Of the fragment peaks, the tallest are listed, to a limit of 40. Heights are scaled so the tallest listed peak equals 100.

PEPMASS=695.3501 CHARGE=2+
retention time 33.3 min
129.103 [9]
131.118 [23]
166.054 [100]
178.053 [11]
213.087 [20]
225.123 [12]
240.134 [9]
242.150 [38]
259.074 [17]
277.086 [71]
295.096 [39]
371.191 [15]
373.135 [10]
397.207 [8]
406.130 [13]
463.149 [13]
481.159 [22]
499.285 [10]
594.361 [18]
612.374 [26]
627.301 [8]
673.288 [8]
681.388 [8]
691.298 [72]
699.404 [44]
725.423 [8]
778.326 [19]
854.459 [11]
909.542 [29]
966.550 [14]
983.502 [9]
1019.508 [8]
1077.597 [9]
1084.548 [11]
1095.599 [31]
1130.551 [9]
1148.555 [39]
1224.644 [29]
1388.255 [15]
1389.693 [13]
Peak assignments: y1 +M[Oxidation] = 166.054, y2 +E = 295.096, y4 +GE = 481.159, y6 +PL = 691.298, y7 +S = 778.326, y9 +KL = 1019.508, y10 +E = 1148.555, b2 +LQ = 242.150, b3 +E = 371.191, b4 +K = 499.285, b5 +L = 612.374, b6 +S = 699.404, b8 +PL = 909.542, b9 +G = 966.550, b10 +E = 1095.599, b11 +E = 1224.644, y2-18 = 277.086, y3-18 = 406.130, y4-18 = 463.149, y6-64 = 627.301, y6-18 = 673.288, y10-64 = 1084.548, y10-18 = 1130.551, b2-17 = 225.123, b5-18 = 594.361, b6-18 = 681.388, b10-18 = 1077.597, parent = 1389.693, int PLGE = 397.207
Candidate: LQEKLSPLGEEM[Oxidation], very high
Mods: oxidation on M12
Molecular formula: C59H100N14O22S
Share of listed intensity explained: 84%
Bonds covered: 9 of 11
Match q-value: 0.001
Protein match: Apolipoprotein A-I (APOA1, P02647)
Protein positions: 161-172
Organism: Homo sapiens
Observed mass: 1388.686 Da
Order taken from the database: L1-Q2, P7-L8

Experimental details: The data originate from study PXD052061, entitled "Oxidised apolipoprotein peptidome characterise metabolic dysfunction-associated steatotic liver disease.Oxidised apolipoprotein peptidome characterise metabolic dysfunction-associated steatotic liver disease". Sample: Homo sapiens. Recorded for this sample: material: serum. The samples were not digested with a protease. Note that the instrument was Q Exactive.